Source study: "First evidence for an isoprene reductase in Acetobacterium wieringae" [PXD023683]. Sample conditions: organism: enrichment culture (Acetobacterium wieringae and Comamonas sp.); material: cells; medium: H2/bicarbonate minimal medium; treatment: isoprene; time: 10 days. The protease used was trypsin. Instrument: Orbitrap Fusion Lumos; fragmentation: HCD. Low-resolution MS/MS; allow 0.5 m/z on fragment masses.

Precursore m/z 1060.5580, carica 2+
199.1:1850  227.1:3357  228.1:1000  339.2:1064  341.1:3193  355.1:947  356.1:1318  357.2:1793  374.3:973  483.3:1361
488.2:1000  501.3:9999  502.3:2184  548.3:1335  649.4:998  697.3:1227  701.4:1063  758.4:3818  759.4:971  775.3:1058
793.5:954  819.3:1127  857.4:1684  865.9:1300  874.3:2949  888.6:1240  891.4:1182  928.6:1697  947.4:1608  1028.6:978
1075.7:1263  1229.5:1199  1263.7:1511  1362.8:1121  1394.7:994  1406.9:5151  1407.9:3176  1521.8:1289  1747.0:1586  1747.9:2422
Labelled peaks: {"501.3": "y(4)", "701.4": "y(6)", "758.4": "y(7)", "928.6": "y(9)", "1075.7": "y(10)", "1406.9": "y(13)", "1747.0": "y(16)", "874.3": "y(16)(2+)", "227.1": "b(2)", "374.3": "b(3)", "1263.7": "b(11)", "1362.8": "b(12)", "483.3": "y(4)-H2O", "793.5": "b(7)-H2O", "1028.6": "b(9)-NH3", "199.1": "a(2)", "502.3": "y(4) 13C", "759.4": "y(7) 13C", "1407.9": "y(13) 13C"}
Call: ILFPENPSFFAVGSIPQEK (0.99)
Calculated mass: 2119.0990 Da
Precursor error: +1.2 ppm
Backbone bonds with an ion: 9 of 18
Measured neutral mass: 2119.101 Da